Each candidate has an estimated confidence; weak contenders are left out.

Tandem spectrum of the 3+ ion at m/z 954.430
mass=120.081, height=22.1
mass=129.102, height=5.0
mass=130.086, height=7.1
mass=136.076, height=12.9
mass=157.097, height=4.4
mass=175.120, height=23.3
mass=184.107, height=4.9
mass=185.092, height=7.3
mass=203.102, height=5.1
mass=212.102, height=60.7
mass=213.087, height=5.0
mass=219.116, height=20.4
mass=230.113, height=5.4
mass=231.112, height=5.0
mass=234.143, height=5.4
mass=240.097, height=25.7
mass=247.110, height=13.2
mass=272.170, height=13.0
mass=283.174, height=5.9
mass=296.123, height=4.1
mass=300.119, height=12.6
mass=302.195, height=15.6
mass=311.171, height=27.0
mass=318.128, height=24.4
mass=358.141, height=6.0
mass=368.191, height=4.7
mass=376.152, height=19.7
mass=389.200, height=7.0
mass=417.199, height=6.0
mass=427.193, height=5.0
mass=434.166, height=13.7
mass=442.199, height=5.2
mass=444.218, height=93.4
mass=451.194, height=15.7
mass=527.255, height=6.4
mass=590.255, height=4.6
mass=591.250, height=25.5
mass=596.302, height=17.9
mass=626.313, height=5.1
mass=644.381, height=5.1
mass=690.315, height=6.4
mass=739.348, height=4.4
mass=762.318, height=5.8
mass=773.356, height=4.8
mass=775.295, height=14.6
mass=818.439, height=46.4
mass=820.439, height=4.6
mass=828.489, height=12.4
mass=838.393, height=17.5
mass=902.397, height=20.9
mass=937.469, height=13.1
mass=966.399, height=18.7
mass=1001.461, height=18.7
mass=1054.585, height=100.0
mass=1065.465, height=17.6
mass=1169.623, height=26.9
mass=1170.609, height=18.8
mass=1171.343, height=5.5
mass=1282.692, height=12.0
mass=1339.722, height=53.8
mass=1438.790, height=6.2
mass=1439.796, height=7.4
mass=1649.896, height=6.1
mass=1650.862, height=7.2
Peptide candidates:
1. TTDVTGSITQFTADDGSVVEM[Oxidation]VM[Oxidation]PGDR - 90%
Modified residues: oxidation on M21 and oxidation on M23; Theoretical neutral mass: 2860.2743 Da; Intensity explained: 34%; Backbone bonds with an ion: 9 of 26; Source protein: Elongation factor Tu, chloroplastic (tufA, A0T0K6); Location: 345-371; Organism: Phaeodactylum tricornutum; Observed mass: 2860.268 Da; Stretches of unproven order: T5-V18, E20-M21, P24-D26
Assigned peaks: 120.08 immonium F; 175.12 y1; 185.09 b2-H2O; 203.10 b2; 300.12 b3-H2O; 318.13 b3; 358.14 VEM[Oxidation]-H2O internal; 376.15 VEM[Oxidation] internal; 389.20 a4; 417.20 b4; 427.19 y4-NH3; 444.22 y4; 527.26 y5-CH4SO; 591.25 y5; 690.32 y6; 773.36 y7-CH4SO; 902.40 y8-CH4SO; 966.40 y8; 1001.46 y9-CH4SO; 1065.47 y9

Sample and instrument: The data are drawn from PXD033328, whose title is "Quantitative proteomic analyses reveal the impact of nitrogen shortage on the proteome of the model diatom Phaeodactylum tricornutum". The sample was taken from Phaeodactylum tricornutum. Sample details: strain: Pt1 CCMP2561; material: cells; time: 7 days. Cleaved with trypsin. Recorded with HCD fragmentation (instrument: Q Exactive HF).